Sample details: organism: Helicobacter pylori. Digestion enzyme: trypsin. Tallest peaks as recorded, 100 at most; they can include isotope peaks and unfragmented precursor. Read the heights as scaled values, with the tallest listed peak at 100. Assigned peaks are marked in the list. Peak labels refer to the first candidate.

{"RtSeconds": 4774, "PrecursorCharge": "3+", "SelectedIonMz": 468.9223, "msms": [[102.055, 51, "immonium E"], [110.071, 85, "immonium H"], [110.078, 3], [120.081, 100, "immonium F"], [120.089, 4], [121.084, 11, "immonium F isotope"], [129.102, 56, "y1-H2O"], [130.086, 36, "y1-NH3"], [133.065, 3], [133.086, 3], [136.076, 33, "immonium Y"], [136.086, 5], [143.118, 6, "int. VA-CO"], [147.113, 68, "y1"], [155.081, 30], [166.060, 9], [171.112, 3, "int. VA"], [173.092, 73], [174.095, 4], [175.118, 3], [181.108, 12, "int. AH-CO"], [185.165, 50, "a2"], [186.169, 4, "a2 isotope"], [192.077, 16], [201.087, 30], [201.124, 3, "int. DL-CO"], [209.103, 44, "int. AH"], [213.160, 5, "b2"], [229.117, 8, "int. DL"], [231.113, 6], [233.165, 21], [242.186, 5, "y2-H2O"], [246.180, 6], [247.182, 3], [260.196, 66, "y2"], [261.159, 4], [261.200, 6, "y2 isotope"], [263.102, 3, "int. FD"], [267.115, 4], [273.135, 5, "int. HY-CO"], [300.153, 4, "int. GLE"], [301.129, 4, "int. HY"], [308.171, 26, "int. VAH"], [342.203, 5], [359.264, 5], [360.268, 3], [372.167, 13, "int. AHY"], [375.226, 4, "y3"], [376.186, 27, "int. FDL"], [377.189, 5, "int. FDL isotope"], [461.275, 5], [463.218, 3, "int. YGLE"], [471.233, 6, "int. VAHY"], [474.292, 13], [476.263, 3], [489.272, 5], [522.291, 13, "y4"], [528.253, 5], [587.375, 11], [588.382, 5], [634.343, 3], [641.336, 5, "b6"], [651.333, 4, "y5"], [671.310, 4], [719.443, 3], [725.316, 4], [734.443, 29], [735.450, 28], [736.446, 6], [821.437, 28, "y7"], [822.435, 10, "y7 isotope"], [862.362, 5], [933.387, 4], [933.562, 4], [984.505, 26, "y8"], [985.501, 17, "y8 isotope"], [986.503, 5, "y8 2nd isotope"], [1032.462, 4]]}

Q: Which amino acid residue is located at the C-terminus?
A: Lysine [K].

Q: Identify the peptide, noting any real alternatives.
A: IVAHYGLEFDLK
Reliability: 0.99
Other possibilities: none found
Likely interfering peptide: AEFIDLVK (2+, m/z 467.77): b2 201.087, y2 246.180, y3 359.264, y4 474.292, y5 587.375, y6 734.443